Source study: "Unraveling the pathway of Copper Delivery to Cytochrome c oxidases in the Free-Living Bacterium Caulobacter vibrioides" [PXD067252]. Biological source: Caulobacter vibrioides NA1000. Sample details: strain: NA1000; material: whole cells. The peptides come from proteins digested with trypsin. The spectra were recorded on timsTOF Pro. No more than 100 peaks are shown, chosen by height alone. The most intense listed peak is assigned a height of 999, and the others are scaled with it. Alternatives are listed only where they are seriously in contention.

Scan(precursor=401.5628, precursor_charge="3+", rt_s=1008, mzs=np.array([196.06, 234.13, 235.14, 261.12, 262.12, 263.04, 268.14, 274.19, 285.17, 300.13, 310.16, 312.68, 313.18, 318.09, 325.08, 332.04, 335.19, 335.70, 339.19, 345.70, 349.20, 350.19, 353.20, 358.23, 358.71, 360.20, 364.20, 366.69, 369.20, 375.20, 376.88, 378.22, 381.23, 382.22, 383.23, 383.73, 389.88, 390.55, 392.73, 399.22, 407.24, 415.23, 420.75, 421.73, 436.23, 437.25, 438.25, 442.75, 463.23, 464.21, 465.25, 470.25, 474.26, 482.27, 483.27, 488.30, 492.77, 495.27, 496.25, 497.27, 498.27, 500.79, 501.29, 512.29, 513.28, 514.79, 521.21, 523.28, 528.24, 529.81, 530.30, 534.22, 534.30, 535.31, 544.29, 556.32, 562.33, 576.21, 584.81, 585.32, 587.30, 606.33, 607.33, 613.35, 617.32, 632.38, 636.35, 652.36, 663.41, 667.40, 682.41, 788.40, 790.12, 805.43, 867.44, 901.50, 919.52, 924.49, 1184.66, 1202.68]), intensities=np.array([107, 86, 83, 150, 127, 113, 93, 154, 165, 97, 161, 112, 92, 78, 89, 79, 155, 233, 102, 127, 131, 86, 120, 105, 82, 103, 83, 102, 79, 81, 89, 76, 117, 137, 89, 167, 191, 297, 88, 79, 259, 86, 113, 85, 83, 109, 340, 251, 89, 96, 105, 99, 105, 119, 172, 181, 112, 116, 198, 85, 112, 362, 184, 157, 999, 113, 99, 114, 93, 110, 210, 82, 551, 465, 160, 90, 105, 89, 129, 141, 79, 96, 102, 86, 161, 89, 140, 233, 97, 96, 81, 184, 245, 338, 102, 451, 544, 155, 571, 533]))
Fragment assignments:
mz,ion
274.19,y2
437.25,y3
534.30,y4
805.43,y6
285.17,b2
513.28,b4
335.19,b5^2+
465.25,b7^2+
514.79,b8^2+
788.40,y6-NH3
901.50,y7-NH3
268.14,b2-NH3
495.27,b4-H2O
496.25,b4-NH3
652.36,b5-NH3
1202.68,precursor
482.27,internal-LDRP
Rank 1: QRLDRPYVR - very strong, 99%
Calculated monoisotopic mass: 1201.6680 Da | Intensity explained: 28% | Bond coverage: 7 of 8 | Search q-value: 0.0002 | From protein: NADH-quinone oxidoreductase (nuoG, A0A0H3C8S6) | Residues the ladder does not order: Q1-R2